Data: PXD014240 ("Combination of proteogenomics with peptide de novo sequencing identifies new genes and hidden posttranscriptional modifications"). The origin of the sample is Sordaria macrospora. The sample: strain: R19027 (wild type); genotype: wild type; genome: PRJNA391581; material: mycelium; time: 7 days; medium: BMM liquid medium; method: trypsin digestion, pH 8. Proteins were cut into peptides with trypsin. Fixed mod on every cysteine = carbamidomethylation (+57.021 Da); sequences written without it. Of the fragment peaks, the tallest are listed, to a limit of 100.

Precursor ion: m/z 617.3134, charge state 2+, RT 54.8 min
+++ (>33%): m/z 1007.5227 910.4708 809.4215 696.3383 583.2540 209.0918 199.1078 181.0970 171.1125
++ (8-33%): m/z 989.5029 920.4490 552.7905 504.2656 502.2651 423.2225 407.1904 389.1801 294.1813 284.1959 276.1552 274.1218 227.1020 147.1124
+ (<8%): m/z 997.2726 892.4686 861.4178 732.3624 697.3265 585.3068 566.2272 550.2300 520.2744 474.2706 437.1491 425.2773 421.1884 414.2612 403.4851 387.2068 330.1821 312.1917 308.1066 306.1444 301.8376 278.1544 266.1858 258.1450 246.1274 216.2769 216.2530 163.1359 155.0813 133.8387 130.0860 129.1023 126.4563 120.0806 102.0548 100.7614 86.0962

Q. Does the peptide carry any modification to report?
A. No, there is none to report.

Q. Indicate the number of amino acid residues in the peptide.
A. Its length is 10 residues.

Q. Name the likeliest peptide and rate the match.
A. EPPTILCFEK
Confidence: 0.99

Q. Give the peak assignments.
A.
696.3383  y5
1007.5227  y8
209.0918  b2-H2O
199.1078  a2
583.2540  y4
910.4708  y7
809.4215  y6
504.2656  y8²⁺
423.2225  y3
147.1124  y1
989.5029  y8-H2O
552.7905  y9²⁺
407.1904  b4-H2O
276.1552  y2
274.1218  internal-LC
227.1020  b2
294.1813  internal-PTI-H2O
258.1450  y2-H2O
312.1917  internal-PTI
437.1491  internal-CFE
86.0962  immonium L/I
129.1023  y1-H2O
130.0860  y1-NH3
308.1066  internal-CF
550.2300  internal-LCFE
306.1444  b3-H2O
425.2773  internal-PTIL
520.2744  b5-H2O
387.2068  internal-ILC
120.0806  immonium F
421.1884  internal-LCF
585.3068  internal-PTILC
102.0548  a1
566.2272  y4-NH3
246.1274  internal-LC-CO

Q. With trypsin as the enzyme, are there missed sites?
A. Zero missed sites.

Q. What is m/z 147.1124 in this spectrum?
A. The ion y1 accounts for m/z 147.1124: the last residue (K), charge 1+.

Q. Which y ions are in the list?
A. y1, y2, y3, y4, y5, y6, y7, y8 and y9.